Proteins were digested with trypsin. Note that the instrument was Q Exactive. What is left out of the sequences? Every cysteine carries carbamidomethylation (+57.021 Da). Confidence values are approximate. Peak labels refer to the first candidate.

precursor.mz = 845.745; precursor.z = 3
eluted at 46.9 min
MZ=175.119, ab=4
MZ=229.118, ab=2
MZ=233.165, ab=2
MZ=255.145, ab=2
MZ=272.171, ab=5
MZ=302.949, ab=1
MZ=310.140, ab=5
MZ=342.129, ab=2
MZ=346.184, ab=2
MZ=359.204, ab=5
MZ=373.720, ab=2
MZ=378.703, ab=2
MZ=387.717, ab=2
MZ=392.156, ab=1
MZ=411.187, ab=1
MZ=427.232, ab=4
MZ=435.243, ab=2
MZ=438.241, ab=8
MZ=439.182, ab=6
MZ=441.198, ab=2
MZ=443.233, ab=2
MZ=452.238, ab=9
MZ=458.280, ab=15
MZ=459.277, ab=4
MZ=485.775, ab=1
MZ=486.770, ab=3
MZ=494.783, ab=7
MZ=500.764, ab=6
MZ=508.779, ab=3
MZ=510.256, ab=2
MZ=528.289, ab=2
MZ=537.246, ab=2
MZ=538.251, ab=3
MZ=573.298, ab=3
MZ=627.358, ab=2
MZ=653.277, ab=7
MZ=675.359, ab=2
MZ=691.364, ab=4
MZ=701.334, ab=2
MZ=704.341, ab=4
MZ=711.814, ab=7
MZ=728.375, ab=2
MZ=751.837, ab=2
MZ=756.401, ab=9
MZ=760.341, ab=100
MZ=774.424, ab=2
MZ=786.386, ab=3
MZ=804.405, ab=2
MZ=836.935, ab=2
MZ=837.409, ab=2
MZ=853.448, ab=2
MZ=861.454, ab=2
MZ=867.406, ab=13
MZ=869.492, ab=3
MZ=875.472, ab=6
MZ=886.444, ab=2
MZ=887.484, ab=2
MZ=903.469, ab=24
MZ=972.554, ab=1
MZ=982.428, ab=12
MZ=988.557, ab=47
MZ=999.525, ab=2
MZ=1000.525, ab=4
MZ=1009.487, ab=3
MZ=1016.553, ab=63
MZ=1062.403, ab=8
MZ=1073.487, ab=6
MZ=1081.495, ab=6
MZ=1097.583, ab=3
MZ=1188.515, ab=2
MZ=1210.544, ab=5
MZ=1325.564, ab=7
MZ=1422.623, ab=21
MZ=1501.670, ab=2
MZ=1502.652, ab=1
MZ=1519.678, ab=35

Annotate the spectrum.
{"175.119": "y1 +R", "272.171": "y2 +P", "359.204": "y3 +S", "573.298": "y5 +DV", "704.341": "y6 +M", "867.406": "y7 +Y", "982.428": "y8 +D", "1081.495": "y9 +V", "1210.544": "y10 +E", "1325.564": "y11 +D", "1422.623": "y12 +P", "711.814": "y12++", "1519.678": "y13 +P", "760.341": "y13++", "528.289": "b5", "627.358": "b6 +V", "756.401": "b7 +E", "378.703": "b7++", "903.469": "b8 +F", "452.238": "b8++", "1016.553": "b9 +I", "508.779": "b9++", "255.145": "y2-NH3", "1501.670": "y13-H2O", "1502.652": "y13-NH3", "886.444": "b8-NH3", "443.233": "b8-H2O++", "999.525": "b9-NH3", "875.472": "a8", "988.557": "a9", "229.118": "internal EV", "310.140": "internal PPD", "342.129": "internal PDE", "439.182": "internal PPDE", "441.198": "internal PDEV", "538.251": "internal PPDEV", "653.277": "internal PPDEVD"}

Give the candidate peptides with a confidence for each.
#1 RKGGEVEFIPPDEVDYMDVSPR, 99%

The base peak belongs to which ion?
The peak at m/z 760.341 belongs to y13++, i.e. the last 13 residues (PPDEVDYMDVSPR), charge 2+.

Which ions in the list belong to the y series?
y1, y2, y3, y5, y6, y7, y8, y9, y10, y11, y12 and y13.